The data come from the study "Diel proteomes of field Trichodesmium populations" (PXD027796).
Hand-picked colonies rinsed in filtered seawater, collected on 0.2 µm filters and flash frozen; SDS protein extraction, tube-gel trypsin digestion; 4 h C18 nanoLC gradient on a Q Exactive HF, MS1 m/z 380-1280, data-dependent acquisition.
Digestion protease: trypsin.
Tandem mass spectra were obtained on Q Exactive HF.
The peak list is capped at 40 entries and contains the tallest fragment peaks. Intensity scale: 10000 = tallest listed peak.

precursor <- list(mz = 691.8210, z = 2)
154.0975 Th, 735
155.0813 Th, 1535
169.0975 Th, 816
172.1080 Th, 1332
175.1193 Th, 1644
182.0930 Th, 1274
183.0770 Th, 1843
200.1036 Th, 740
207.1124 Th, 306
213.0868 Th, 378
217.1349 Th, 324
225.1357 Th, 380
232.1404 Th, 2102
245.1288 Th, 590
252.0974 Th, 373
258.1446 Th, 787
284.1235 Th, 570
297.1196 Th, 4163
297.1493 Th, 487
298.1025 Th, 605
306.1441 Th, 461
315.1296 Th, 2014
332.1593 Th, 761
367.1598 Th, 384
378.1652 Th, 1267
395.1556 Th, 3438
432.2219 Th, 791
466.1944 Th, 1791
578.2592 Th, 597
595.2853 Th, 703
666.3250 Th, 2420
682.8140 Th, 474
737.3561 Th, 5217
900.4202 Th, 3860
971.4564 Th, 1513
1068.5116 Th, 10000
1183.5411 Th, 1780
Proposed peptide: QADPAYAAYAEGR, firm, 99%
Chemical formula: C60H87N17O21
Theoretical neutral mass: 1381.6262 Da
Precursor error: +0.9 ppm
Explained intensity: 88%
Observed mass: 1381.627 Da
Labelled peaks:
* 1068.51 = y10+
* 737.36 = y7+
* 297.12 = b3-H2O+
* 900.42 = y8+
* 395.16 = b4-NH3+
* 666.33 = y6+
* 232.14 = y2+
* 315.13 = b3+
* 183.08 = b2-NH3+
* 466.19 = b5-NH3+
* 1183.54 = y11+
* 175.12 = y1+
* 971.46 = y9+
* 172.11 = a2+
* 182.09 = b2-H2O+
* 169.10 = internal PA
* 432.22 = y4+
* 332.16 = internal PAY
* 200.10 = b2+
* 595.29 = y5+
* 298.10 = b3-NH3+
* 578.26 = y5-NH3+
* 284.12 = internal ADP
* 682.81 = p-H2O++
* 306.14 = internal AYA
* 213.09 = internal DP